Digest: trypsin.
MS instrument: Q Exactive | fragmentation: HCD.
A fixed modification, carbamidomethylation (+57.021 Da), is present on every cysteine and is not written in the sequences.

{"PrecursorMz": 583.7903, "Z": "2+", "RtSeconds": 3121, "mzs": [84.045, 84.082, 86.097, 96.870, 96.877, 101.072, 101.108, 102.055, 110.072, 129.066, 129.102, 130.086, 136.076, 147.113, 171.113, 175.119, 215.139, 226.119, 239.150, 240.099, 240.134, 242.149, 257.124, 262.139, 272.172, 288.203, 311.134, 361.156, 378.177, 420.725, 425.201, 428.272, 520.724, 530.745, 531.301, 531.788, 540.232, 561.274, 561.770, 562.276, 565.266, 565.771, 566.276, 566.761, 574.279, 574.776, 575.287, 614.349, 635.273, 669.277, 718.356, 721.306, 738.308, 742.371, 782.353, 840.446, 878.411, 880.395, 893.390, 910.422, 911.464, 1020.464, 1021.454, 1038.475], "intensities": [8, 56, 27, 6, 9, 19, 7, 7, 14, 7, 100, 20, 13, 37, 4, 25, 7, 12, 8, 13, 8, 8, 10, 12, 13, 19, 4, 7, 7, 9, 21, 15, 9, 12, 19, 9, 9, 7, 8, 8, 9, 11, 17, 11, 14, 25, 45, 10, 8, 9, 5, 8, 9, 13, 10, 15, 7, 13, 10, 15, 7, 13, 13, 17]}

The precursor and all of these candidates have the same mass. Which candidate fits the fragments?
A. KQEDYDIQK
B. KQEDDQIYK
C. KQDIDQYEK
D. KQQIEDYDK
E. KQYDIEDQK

Option D. Ion types: b and y; matched: 4 for A, 4 for B, 4 for C, 10 for D and 4 for E.

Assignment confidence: 99%
Peak assignments: 84.045 [imm. E-H2O] | 84.082 [imm. K-NH3] | 86.097 [imm. L/I] | 101.072 [imm. Q] | 101.108 [a(1)] | 102.055 [imm. E] | 129.102 [y(1)-H2O] | 130.086 [y(1)-NH3] | 136.076 [imm. Y] | 147.113 [y(1)] | 239.150 [b(2)-H2O] | 240.134 [b(2)-NH3] | 262.139 [y(2)] | 425.201 [y(3)] | 540.232 [y(4)] | 574.776 [precursor-H2O 2+] | 669.277 [y(5)] | 742.371 [b(6)] | 782.353 [y(6)] | 893.390 [y(7)-NH3] | 910.422 [y(7)] | 1020.464 [b(8)] | 1021.454 [y(8)-NH3] | 1038.475 [y(8)]